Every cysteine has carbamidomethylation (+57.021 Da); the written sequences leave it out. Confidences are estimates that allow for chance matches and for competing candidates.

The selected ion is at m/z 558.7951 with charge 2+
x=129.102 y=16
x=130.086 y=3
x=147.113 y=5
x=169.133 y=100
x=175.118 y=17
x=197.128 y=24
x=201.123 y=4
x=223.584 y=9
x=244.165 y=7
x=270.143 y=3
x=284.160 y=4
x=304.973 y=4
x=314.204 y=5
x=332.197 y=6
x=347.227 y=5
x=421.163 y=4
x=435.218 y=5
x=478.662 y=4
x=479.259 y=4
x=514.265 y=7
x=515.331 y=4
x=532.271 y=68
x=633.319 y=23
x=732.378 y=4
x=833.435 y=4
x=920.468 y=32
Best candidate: PVSTVTPGSSGK 99%
Formula: C47H81N13O18
Error: -5.9 ppm
Intensity explained: 80%
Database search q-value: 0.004
Protein match: Treacle protein (Tcof1, O08784)
Protein's organism: Mus musculus
Precursor neutral mass: 1115.576 Da
Ion assignments: y1 (147.113), y5 (435.218), y6 (532.271), y7 (633.319), y9 (833.435), y10 (920.468), b2 (197.128), b3 (284.160), y1-H2O (129.102), y1-NH3 (130.086), y6-H2O (514.265), a2 (169.133), int TV (201.123)

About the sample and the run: Species of origin: Mus musculus. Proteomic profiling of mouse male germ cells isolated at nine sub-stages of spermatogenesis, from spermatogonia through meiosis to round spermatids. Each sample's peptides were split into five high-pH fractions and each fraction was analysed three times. The sample: material: male germ cells; fraction: fraction 4. Enzymatic digestion was performed using trypsin. Which instrument and fragmentation? Q Exactive HF and HCD.